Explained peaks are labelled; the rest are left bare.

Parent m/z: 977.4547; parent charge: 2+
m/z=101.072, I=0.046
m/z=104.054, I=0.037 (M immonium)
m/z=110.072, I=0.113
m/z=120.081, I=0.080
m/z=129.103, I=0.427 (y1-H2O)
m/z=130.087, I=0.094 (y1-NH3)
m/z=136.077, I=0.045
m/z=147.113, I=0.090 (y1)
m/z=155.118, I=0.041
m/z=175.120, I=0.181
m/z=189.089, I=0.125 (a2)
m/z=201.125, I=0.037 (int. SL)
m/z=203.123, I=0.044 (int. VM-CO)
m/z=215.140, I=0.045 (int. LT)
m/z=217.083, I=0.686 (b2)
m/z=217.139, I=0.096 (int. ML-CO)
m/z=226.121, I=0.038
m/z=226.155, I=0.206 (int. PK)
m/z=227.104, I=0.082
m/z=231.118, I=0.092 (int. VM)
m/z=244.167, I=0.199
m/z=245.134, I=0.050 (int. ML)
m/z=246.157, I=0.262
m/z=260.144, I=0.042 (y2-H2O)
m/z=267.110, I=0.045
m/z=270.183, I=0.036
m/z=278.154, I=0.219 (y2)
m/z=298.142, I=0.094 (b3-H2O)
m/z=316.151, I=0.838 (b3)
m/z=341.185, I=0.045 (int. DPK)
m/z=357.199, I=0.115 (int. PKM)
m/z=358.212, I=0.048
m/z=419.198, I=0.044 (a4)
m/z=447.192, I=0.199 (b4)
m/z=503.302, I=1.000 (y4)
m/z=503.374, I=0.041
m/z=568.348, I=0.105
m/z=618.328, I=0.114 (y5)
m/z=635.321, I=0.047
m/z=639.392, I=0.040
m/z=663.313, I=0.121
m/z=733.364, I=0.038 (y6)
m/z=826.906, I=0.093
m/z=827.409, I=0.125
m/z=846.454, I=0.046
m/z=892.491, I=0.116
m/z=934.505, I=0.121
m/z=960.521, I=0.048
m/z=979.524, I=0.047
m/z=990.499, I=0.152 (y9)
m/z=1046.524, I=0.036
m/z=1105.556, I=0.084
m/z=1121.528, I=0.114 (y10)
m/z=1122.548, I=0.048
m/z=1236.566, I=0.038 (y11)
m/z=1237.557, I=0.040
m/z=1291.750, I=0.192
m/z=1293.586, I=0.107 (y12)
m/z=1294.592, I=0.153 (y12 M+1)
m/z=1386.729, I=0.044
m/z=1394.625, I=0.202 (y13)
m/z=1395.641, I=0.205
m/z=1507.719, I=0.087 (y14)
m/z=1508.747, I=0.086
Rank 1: SEVMLTGDMGSLDDPKMK 99%
PTMs: none | Molecular formula: C80H136N20O30S3 | Theoretical neutral mass: 1952.8893 Da | Precursor error: +2.8 ppm | Cleavages seen: 13 of 17 | Protein: Fibronectin type III domain-containing protein 3B (FNDC3B, Q53EP0) | Position in protein: 1153-1170 | Taxon: Homo sapiens | Precursor neutral mass: 1952.895 Da | Residues the ladder does not order: S1-E2, G10-L12, P15-K16

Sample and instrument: The sample comes from Homo sapiens. Recorded for this sample: material: cell line; strain: IOSE397. Proteins were cut into peptides with trypsin. MS/MS fragmentation: HCD.